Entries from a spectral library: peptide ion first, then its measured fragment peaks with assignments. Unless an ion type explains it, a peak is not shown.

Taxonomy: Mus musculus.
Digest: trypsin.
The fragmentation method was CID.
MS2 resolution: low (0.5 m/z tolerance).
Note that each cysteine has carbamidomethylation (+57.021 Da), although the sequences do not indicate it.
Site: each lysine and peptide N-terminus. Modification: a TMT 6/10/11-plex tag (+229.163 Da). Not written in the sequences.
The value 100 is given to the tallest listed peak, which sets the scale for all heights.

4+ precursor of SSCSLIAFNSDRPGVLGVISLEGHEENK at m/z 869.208
376.39 / 11.4 = y1 or a2
443.47 / 25.3 = y5 2+
471.97 / 19.3 = y6 2+
490.32 / 19.7 = y2
536.35 / 10.7 = a3 or y7 2+
592.98 / 11.1 = y8 2+
619.27 / 60.3 = y3
620.25 / 19.7 = y3 isotope
636.65 / 16.4 = y16 3+ or y9 2+
688.75 / 69.2 = y17 3+
730.37 / 11.5 = y4-H2O
748.34 / 70.4 = y4
749.41 / 20.4 = y4 isotope
764.28 / 17.5 = b5
784.50 / 26.0 = b12 2+
885.42 / 11.4 = y5
942.37 / 25.1 = y6
996.32 / 100.0 = b17 2+
1071.51 / 16.5 = y7
1072.51 / 11.2 = y7 isotope
1202.47 / 11.2 = b21 2+
1271.50 / 6.9 = y9
1411.57 / 15.0 = b11
Confidence in the match: 0.99

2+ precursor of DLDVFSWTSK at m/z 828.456
345.15 / 14.0 = b1
376.20 / 9.4 = y1
430.21 / 3.5 = a2
458.21 / 6.8 = b2
463.20 / 12.9 = y2
564.24 / 21.4 = y3
573.22 / 100.0 = b3
672.22 / 27.3 = b4
673.28 / 4.7 = b4 isotope
750.31 / 23.9 = y4
791.31 / 5.8 = a5
837.39 / 34.5 = y5
967.42 / 2.5 = y6-NH3
984.32 / 35.7 = y6
985.39 / 6.1 = y6 isotope
1065.44 / 4.0 = y7-H2O
1074.38 / 9.8 = b7-H2O
1083.56 / 77.6 = y7
1092.51 / 7.2 = b7
1193.44 / 7.6 = b8
1198.64 / 16.8 = y8
1262.46 / 2.7 = b9-H2O
Confidence in the match: 0.99

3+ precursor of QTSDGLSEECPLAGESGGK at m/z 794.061
376.30 / 55.8 = y1
433.24 / 43.9 = y2
434.32 / 16.7 = y2 isotope
490.21 / 100.0 = y3
491.25 / 18.8 = y3 isotope
522.73 / 17.5 = y9 2+
577.23 / 70.3 = y4
602.93 / 27.2 = y10 2+
667.32 / 28.9 = y11 2+
669.27 / 74.1 = b10 2+
706.23 / 17.9 = y5
731.98 / 19.0 = y12 2+
763.23 / 81.1 = y6
774.28 / 91.9 = b12 2+
809.27 / 54.8 = b13 2+
831.20 / 26.3 = b6
837.82 / 30.7 = b14 2+
902.59 / 53.2 = b15 2+
918.10 / 46.6 = y16 2+
974.62 / 30.4 = b17 2+
1003.11 / 26.9 = b18 2+ or y18-H2O 2+
1044.36 / 15.4 = y9
1176.41 / 28.1 = b9
1336.56 / 25.3 = b10
Confidence in the match: 0.99

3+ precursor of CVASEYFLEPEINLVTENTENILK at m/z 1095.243
376.21 / 41.0 = y1
377.24 / 4.9 = y1 isotope
489.20 / 25.7 = y2
490.23 / 7.2 = y2 isotope
602.29 / 5.5 = y3
716.26 / 10.4 = y4
717.42 / 5.2 = y4 isotope
776.28 / 4.0 = b5
845.39 / 6.2 = y5
846.45 / 3.3 = y5 isotope
939.19 / 10.6 = b6
940.20 / 5.7 = b6 isotope
948.21 / 81.5 = b14 2+
978.81 / 30.1 = y15 2+
997.16 / 10.5 = b15 2+
1042.49 / 6.0 = y7-H2O
1043.53 / 12.0 = y16 2+ or y7-NH3
1048.25 / 8.3 = b16 2+
1060.31 / 18.2 = y7
1061.28 / 13.4 = y7 isotope
1086.23 / 6.1 = b7
1087.13 / 4.7 = b7 isotope
1189.42 / 5.3 = y8
1199.46 / 22.5 = b8
1200.38 / 13.4 = b8 isotope
1220.43 / 18.1 = b19 2+
1273.51 / 7.7 = y9-NH3
1274.56 / 4.0 = y9-NH3 isotope
1290.43 / 14.2 = y9
1291.33 / 12.5 = y9 isotope
1328.44 / 72.5 = b9
1329.42 / 64.1 = b9 isotope
1389.55 / 15.0 = y10
1390.55 / 6.6 = y10 isotope
1398.33 / 100.0 = y22 2+ or b22 2+
1455.19 / 79.2 = b23 2+
1667.53 / 4.9 = b12
Confidence in the match: 0.99

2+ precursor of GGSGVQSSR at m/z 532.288
158.17 / 3.4 = y1-NH3
175.13 / 10.8 = y1
230.29 / 9.0 = y4-H2O 2+
262.14 / 3.5 = y2
287.26 / 3.7 = b1
332.22 / 10.8 = y3-NH3
344.32 / 3.2 = b2
349.29 / 5.1 = y3
403.30 / 2.6 = a3
431.39 / 5.3 = b3
470.34 / 2.1 = b4-H2O
477.33 / 5.2 = y4
488.33 / 19.6 = b4
489.21 / 2.8 = b4 isotope
523.47 / 100.0 = precursor-H2O 2+
559.35 / 10.5 = a5 or y5-NH3
587.30 / 40.6 = b5
588.37 / 3.5 = b5 isotope
633.36 / 5.8 = y6
715.38 / 53.2 = b6
716.46 / 6.7 = b6 isotope
720.29 / 3.6 = y7
774.48 / 3.1 = a7
777.39 / 8.7 = y8
784.40 / 6.3 = b7-H2O
802.46 / 22.4 = b7
861.46 / 3.9 = a8
871.55 / 9.8 = b8-H2O
889.39 / 25.1 = b8
Confidence in the match: 0.99